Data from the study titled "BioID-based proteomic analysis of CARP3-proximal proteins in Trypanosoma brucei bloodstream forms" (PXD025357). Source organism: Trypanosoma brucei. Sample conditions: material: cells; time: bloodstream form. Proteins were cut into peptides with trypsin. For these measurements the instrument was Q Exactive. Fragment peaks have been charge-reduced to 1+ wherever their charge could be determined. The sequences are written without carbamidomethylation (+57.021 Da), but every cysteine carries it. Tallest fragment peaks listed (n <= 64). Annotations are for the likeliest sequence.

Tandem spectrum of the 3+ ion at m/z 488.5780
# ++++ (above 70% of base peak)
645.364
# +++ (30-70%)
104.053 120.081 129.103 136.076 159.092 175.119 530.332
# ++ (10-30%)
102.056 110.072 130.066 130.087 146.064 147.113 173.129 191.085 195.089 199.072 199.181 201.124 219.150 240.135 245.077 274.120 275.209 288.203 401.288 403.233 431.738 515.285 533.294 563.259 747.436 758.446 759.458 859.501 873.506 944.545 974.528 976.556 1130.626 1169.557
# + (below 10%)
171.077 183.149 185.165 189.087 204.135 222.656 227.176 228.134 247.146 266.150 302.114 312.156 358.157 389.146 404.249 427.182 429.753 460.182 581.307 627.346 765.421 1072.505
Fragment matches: 102.056 = E immonium; 104.053 = M immonium; 129.103 = y_1-H2O; 130.087 = y_1-NH3; 147.113 = y_1; 159.092 = W immonium; 191.085 = a_2; 275.209 = y_2; 389.146 = internal SDW; 404.249 = y_3; 460.182 = internal SDWA; 515.285 = y_4-H2O; 533.294 = y_4; 759.458 = y_6; 873.506 = y_7; 944.545 = y_8; 1130.626 = y_9
Best candidate: MSDWANLIEEKK (99%)
PTMs: none
Molecular formula: C64H102N16O21S
Monoisotopic mass: 1462.7126 Da
Mass error: -0.3 ppm
Explained intensity: 33%
Protein: Flagellar attachment zone protein 1 conserved domain-containing protein (Tb09.160.1110, Q38FS6)
Protein positions: 113-124
Organism: Trypanosoma brucei
Precursor neutral mass: 1462.712 Da